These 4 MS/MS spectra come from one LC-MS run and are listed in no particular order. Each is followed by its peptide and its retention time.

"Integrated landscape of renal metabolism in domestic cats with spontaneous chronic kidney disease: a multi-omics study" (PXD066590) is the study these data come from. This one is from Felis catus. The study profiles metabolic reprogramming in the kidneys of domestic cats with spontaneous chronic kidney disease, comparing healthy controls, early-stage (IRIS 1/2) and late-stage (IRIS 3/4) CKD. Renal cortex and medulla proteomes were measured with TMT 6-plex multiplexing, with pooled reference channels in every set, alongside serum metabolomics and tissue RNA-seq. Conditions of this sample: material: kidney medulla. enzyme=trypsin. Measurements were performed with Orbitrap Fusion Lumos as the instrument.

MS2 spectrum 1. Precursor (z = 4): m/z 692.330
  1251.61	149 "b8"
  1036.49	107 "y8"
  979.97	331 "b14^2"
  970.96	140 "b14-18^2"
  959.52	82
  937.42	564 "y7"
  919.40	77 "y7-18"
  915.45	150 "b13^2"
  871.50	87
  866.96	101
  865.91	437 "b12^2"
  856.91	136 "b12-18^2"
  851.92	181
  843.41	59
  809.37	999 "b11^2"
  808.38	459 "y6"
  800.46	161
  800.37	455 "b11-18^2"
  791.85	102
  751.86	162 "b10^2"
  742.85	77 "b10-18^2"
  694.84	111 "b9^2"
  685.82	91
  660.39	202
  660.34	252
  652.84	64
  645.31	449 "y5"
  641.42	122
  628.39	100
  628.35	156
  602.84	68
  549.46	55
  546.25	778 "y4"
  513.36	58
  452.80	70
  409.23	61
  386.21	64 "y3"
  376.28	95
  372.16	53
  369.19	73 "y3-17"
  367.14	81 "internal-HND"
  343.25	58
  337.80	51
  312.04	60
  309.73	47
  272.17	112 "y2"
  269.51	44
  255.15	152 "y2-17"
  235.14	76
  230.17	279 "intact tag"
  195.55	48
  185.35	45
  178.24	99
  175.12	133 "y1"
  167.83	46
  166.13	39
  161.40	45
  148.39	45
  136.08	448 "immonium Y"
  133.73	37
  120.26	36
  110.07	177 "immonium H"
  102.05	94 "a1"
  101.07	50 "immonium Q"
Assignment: ETQK[TMT6plex]ENYEHNDLVEYVC[Carbamidomethyl]NPR
Reliability: confident
Elution time: 52.3 minutes

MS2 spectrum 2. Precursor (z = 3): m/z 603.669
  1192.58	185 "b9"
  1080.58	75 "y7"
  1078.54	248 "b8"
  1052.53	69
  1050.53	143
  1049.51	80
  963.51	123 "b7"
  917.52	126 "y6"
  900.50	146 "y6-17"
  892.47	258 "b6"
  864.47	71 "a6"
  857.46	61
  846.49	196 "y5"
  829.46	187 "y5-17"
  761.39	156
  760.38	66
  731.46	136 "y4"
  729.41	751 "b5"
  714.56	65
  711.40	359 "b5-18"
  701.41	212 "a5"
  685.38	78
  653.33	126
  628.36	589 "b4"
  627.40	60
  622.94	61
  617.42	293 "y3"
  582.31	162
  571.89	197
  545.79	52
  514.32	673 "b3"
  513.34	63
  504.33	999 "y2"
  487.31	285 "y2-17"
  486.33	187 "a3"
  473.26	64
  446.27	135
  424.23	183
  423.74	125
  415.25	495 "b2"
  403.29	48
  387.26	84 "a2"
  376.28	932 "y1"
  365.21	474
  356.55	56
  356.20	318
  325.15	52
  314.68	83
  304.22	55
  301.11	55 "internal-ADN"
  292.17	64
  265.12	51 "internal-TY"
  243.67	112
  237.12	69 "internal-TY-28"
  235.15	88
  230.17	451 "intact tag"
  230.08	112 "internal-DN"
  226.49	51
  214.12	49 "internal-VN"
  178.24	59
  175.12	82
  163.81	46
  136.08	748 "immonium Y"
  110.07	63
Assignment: [TMT6plex]-GQVNTYADNLQK[TMT6plex]
Reliability: confident
Elution time: 49.2 minutes

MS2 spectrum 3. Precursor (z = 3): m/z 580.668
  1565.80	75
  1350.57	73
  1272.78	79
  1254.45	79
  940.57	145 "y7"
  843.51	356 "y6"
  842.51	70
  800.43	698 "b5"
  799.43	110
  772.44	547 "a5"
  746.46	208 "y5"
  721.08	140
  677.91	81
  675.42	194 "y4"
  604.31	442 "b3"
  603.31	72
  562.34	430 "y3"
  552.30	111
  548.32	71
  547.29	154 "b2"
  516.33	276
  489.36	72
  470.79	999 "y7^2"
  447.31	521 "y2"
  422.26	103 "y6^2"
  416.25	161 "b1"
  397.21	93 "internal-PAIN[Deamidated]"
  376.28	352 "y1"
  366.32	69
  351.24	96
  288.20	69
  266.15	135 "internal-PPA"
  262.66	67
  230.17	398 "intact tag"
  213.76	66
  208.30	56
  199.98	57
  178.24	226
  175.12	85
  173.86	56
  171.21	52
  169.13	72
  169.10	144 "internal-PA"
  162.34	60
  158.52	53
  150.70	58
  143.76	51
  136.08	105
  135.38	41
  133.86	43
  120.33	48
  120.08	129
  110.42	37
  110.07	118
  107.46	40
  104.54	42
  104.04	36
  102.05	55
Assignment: [TMT6plex]-WMGPVPPAIN[Deamidated]AK[TMT6plex]
Reliability: confident
Elution time: 129.4 minutes

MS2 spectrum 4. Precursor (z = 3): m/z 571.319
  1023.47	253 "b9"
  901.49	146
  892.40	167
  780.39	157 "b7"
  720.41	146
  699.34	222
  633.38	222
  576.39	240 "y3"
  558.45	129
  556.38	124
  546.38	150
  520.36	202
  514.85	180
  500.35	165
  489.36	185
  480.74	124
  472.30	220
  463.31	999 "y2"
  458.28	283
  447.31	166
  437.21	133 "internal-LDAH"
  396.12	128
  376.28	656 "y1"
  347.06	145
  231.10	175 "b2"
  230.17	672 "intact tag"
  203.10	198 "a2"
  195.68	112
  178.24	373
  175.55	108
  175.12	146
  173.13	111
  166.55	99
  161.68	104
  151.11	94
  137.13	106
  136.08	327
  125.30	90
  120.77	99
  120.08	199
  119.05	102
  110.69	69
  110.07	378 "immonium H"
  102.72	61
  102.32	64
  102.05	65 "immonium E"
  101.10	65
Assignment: TELDAHLENLLSK[TMT6plex]
Reliability: confident
Elution time: 111.4 minutes